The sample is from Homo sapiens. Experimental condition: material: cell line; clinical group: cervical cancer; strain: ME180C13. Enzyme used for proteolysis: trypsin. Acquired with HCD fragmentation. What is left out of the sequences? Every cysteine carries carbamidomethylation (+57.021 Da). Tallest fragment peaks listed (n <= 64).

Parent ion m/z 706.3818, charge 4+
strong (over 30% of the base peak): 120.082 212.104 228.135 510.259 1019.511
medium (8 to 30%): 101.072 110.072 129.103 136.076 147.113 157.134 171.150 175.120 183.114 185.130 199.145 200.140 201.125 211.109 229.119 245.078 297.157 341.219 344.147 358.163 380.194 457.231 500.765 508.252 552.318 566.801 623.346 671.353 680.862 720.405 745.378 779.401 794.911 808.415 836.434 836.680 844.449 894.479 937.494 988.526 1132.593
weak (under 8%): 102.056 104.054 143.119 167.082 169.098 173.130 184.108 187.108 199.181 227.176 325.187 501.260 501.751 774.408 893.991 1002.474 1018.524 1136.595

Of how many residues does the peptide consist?
The peptide is 25 residues long.

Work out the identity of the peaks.
101.07: immonium Q
102.06: immonium E
110.07: immonium H
120.08: immonium F
136.08: immonium Y
169.10: internal-PA
171.15: internal-VV-28
175.12: y1
184.11: internal-PN-28
187.11: internal-SV
199.15: internal-VV
199.18: internal-LL-28
200.14: a2
201.13: internal-VE-28
211.11: b2-17
212.10: internal-PN
227.18: internal-LL
228.14: b2
229.12: internal-VE
245.08: internal-ED
297.16: internal-PAQ
325.19: internal-NIP
341.22: b3
344.15: internal-VED
358.16: internal-EDL
380.19: internal-PNPA
457.23: internal-VEDL
501.75: y8-17^2
508.25: internal-PNPAQ
510.26: y8^2
552.32: b5
566.80: y9^2
623.35: y10^2
671.35: y5
680.86: y11^2
720.41: b7
745.38: y12^2
794.91: y13^2
808.42: y6
844.45: y14^2
893.99: y15^2
937.49: y16^2
1002.47: y8-17
1019.51: y8
1132.59: y9

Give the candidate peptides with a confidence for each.
LNIPNPAQTSVVVEDLLPNHSYVFR
Confidence: very high

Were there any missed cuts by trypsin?
There are none.

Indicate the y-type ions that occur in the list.
y1, y5, y6, y8, y9, y10, y11, y12, y13, y14, y15 and y16.

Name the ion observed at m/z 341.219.
At m/z 341.219: b3, corresponding to the first 3 residues (LNI), charge 1+.

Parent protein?
Integrin beta-4 (ITGB4, P16144), residues 1575 to 1599.